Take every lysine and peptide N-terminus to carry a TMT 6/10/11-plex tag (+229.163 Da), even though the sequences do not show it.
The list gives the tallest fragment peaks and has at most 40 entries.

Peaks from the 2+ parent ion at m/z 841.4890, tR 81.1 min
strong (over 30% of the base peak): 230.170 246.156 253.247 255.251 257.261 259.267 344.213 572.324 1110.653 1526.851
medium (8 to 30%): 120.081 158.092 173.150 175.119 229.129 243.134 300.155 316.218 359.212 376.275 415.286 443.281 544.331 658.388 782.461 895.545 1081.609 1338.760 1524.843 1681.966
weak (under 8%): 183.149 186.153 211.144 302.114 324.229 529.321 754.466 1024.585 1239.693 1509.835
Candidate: NVEPLLEGLLEAR, firm, 99%
Mods: only the fixed ones
Cleavages seen: 9 of 12
Annotation: 158.092 (y1-NH3); 175.119 (y1); 183.149 (int. PL-CO); 211.144 (int. PL); 229.129 (y2-NH3); 230.170 (tag ion); 243.134 (int. LE); 246.156 (y2); 300.155 (int. LEG); 316.218 (a1); 324.229 (int. PLL); 344.213 (b1); 415.286 (a2); 443.281 (b2); 544.331 (a3); 572.324 (b3); 658.388 (y6); 754.466 (a5); 782.461 (b5); 895.545 (b6); 1024.585 (b7); 1081.609 (b8); 1110.653 (y10); 1239.693 (y11); 1338.760 (y12); 1681.966 (parent)

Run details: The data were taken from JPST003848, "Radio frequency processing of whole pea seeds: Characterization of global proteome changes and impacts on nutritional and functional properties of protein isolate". The biological source of the sample is Lathyrus oleraceus subsp. oleraceus. Protein isolate from pea seeds, TMT labelling, fractionation into 8 fractions per plex, LC-MS/MS on Q Exactive. Sample conditions: material: seed protein isolate. Digestion: trypsin. Spectra from Q Exactive.